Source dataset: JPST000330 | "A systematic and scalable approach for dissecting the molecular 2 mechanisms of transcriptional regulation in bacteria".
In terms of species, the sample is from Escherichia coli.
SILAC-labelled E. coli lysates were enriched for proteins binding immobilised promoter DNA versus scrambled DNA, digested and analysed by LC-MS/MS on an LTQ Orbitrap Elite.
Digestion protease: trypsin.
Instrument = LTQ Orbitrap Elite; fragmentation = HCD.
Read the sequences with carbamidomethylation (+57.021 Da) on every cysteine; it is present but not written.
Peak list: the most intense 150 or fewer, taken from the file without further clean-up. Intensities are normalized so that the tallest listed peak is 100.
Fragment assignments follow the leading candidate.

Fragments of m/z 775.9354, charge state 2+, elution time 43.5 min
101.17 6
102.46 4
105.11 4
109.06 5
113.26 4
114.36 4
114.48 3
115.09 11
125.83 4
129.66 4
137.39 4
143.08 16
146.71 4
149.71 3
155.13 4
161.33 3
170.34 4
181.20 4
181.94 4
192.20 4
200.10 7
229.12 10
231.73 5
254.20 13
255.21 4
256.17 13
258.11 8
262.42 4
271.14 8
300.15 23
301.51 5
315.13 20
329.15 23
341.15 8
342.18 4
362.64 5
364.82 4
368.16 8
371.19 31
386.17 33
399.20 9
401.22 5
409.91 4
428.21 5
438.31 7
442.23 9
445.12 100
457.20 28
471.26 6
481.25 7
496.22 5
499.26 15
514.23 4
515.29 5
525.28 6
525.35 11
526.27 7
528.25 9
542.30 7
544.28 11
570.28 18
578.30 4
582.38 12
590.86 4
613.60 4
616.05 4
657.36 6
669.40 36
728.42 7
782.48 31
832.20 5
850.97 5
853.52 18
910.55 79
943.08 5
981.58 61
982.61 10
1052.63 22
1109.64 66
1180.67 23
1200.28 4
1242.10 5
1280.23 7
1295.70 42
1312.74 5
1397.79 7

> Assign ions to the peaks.
115.09: a2+, 143.08: b2+, 155.13: y1+, 200.10: internal-AGA, 229.12: internal-ID, 254.20: y2+, 256.17: b3+, 271.14: internal-AGAA, 300.15: internal-AID, 315.13: internal-DAGA, 371.19: b4+, 438.31: y4+, 442.23: b5+, 481.25: b6-H2O+, 499.26: b6+, 525.35: y5+, 570.28: b7+, 582.38: y6+, 669.40: y7+, 782.48: y8+, 853.52: y9+, 910.55: y10+, 981.58: y11+, 1052.63: y12+, 1109.64: y13+, 1180.67: y14+, 1295.70: y15+

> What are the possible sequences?
#1 AAIDAGAAGAISGSAIVK[+8.0142] (confident)

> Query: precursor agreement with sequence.
The expected m/z is 775.9350, making the error +0.5 ppm.

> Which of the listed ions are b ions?
b2, b3, b4, b5, b6 and b7.